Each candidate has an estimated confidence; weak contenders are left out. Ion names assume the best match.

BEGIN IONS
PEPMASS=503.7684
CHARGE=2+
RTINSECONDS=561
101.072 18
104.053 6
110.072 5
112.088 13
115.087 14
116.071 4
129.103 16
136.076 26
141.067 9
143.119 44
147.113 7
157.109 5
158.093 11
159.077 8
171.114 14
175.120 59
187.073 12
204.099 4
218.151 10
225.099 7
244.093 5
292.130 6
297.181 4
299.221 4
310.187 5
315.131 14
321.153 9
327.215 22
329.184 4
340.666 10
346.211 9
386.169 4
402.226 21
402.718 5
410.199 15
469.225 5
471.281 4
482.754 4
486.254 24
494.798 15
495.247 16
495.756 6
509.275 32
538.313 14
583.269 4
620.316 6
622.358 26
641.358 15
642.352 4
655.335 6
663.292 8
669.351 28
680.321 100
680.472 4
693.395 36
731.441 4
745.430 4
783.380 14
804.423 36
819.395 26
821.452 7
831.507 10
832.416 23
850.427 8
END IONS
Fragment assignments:
175.120: y1 +R
469.225: y3 +MY
583.269: y4 +N
680.321: y5 +P
340.666: y5++
171.114: b2 +GI
327.215: b3 +R
538.313: b5 +PN
669.351: b6 +M
832.416: b7 +Y
157.109: y1-H2O
158.093: y1-NH3
663.292: y5-NH3
819.395: y6-NH3
410.199: y6-NH3++
310.187: b3-NH3
143.119: a2
299.221: a3
641.358: a6
804.423: a7
104.053: M immonium
112.088: R-NH3 immonium
136.076: Y immonium
Putative peptide: GIRPNMYR
Confidence in the match: confident
Modified residues: none | Formula: C43H71N15O11S | Theoretical neutral mass: 1005.5178 Da | Bond coverage: 6 of 7 | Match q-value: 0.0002 | Species: Acididesulfobacillus acetoxydans | Precursor neutral mass: 1005.522 Da

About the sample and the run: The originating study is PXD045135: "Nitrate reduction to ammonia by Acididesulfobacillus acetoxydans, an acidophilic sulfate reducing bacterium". organism=Acididesulfobacillus acetoxydans. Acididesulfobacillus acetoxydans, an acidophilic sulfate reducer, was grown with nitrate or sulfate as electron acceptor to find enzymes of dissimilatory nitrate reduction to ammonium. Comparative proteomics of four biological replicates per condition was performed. Sample conditions: strain: DSM 29876; material: cells; medium: anoxic basal medium with glycerol and yeast extract; time: mid-exponential phase; treatment: nitrate as electron acceptor (20 mM nitrate). The sample was digested using trypsin. Mass spectrometer: Orbitrap Exploris 480. Fragmentation method: HCD.